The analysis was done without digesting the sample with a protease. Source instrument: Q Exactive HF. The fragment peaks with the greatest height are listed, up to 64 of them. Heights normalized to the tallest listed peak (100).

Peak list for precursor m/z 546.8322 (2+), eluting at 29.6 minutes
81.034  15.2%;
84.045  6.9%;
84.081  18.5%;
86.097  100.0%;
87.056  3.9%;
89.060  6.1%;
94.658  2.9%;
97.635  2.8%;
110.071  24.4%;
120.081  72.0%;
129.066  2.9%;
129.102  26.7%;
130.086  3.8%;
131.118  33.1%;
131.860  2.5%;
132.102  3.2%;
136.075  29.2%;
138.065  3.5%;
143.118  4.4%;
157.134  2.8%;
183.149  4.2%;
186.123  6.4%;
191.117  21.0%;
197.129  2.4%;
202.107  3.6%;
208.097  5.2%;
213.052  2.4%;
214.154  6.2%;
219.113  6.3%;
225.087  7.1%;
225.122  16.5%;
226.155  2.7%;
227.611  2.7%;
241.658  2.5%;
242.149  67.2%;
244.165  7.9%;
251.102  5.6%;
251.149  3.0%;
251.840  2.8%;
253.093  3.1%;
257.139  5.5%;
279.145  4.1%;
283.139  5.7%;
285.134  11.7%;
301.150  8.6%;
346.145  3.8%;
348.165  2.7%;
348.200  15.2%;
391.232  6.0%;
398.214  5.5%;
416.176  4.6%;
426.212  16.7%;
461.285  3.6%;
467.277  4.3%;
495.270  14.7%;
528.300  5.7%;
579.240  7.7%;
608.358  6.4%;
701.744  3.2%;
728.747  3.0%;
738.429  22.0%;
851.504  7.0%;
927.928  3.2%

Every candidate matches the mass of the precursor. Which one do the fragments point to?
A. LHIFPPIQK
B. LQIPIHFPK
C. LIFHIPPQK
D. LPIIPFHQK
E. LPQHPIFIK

Which one? B, LQIPIHFPK. The counts of b and y ions that match are 2 for A, 5 for B, 0 for C, 0 for D and 0 for E.

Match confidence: 99%
Marked peaks:
84.045  immonium Q-NH3
84.081  immonium K-NH3
86.097  immonium L/I
110.071  immonium H
120.081  immonium F
129.102  y1-H2O
130.086  y1-NH3
214.154  a2
225.122  b2-NH3
226.155  y2-H2O
242.149  b2
244.165  y2
251.149  int(IH)
257.139  int(HF-CO)
285.134  int(HF)
348.200  int(PIH)
391.232  y3
398.214  int(IHF)
461.285  int(IPIH)
495.270  int(PIHF)
738.429  y6
851.504  y7